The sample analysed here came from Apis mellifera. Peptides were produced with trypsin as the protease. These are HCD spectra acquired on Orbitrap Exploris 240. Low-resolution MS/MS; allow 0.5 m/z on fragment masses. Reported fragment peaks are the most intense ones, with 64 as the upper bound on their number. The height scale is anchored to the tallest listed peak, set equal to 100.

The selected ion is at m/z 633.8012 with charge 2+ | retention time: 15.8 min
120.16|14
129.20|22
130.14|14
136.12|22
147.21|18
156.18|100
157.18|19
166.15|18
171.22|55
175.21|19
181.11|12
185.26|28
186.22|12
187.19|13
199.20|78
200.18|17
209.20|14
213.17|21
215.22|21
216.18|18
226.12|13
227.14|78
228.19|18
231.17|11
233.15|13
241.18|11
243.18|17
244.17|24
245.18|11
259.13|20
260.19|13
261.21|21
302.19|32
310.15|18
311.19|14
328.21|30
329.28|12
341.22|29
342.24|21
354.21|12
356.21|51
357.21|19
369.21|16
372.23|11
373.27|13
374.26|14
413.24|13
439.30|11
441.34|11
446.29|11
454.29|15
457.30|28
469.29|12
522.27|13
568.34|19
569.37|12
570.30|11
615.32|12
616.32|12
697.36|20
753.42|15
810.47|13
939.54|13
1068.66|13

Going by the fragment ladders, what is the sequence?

The neutral mass is 1265.588 Da for the 2+ precursor at m/z 633.8012.

The y-ion series, read from the C-terminus, with a start of 19.018 (water plus a proton):
y1 156.18: +137.16 = H
y2 227.14: +70.96 = A
y3 341.22: +114.08 = N
y4 454.29: +113.07 = L/I
y5 568.34: +114.05 = N
y6 697.36: +129.02 = E
y7 810.47: +113.11 = L/I
y8 939.54: +129.07 = E
y9 1068.66: +129.12 = E
What remains between the final y ion and the whole peptide (MH+)? 197.94 = a gap that could be P + T, or V + V

b series, read from the N-terminus, starting from a proton (1.007):
b2 199.20: +198.19 = a gap that could be P + T, or V + V
b3 328.21: +129.01 = E
b4 457.30: +129.09 = E

Sequence with mass gaps: <198.19>EELENLNAH. Read L as L or I.

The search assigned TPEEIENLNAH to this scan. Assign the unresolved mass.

- TP: calculated 198.100, observed 198.19
Calculated mass 1265.589 Da; observed 1265.588 Da.

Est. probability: 0.99
Peak labels: y1 at 156.18 | b2 at 199.20 | y2 at 227.14 | a2 at 171.22 | b3 at 328.21 | y3 at 341.22 | b4 at 457.30 | y6 at 697.36 | y5 at 568.34 | b3-H2O at 310.15 | y4 at 454.29 | y2-H2O at 209.20 | y9 at 1068.66 | y8 at 939.54 | y7 at 810.47 | b2-H2O at 181.11 | b4-H2O at 439.30